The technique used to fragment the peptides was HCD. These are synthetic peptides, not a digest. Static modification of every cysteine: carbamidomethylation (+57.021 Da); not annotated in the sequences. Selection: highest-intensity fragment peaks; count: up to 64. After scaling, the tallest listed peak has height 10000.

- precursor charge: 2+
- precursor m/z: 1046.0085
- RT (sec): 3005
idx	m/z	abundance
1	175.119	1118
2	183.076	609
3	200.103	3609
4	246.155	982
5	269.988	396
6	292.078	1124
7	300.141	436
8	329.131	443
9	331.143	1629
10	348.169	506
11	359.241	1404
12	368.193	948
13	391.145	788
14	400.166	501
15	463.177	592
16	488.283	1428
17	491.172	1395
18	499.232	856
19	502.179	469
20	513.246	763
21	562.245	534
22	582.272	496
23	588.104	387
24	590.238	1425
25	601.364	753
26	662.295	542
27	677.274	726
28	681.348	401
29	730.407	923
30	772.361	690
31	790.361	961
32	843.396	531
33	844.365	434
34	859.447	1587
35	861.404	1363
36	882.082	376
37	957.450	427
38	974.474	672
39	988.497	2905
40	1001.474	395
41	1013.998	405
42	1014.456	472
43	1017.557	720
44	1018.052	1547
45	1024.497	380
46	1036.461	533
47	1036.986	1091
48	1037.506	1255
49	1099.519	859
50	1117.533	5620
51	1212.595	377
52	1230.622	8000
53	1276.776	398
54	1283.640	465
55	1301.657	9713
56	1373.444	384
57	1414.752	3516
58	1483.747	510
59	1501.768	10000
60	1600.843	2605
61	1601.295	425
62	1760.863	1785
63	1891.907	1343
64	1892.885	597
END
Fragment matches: 175.12 [y1+ +R] | 246.16 [y2+ +A] | 359.24 [y3+ +L] | 488.28 [y4+ +E] | 601.36 [y5+ +L] | 730.41 [y6+ +E] | 859.45 [y7+ +E] | 988.50 [y8+ +E] | 1117.53 [y9+ +E] | 1230.62 [y10+ +L] | 1301.66 [y11+ +A] | 1414.75 [y12+ +L] | 1501.77 [y13+ +S] | 1600.84 [y14+ +V] | 1760.86 [y15+ +C] | 1891.91 [y16+ +M] | 200.10 [b2+ +AQ] | 331.14 [b3+ +M] | 491.17 [b4+ +C] | 590.24 [b5+ +V] | 677.27 [b6+ +S] | 790.36 [b7+ +L] | 861.40 [b8+ +A] | 974.47 [b9+ +L] | 1099.52 [y9-H2O+] | 1212.60 [y10-H2O+] | 1283.64 [y11-H2O+] | 1483.75 [y13-H2O+] | 1001.47 [y17-H2O++] | 183.08 [b2-NH3+] | 843.40 [b8-H2O+] | 844.37 [b8-NH3+] | 957.45 [b9-NH3+] | 463.18 [a4+] | 562.25 [a5+] | 1036.99 [p-H2O++] | 1037.51 [p-NH3++] | 292.08 [MC internal] | 391.15 [MCV internal]
Leading candidate: AQMCVSLALEEEELELAR (99%)
Calculated mass: 2090.0024 Da | Residues the ladder does not order: A1-Q2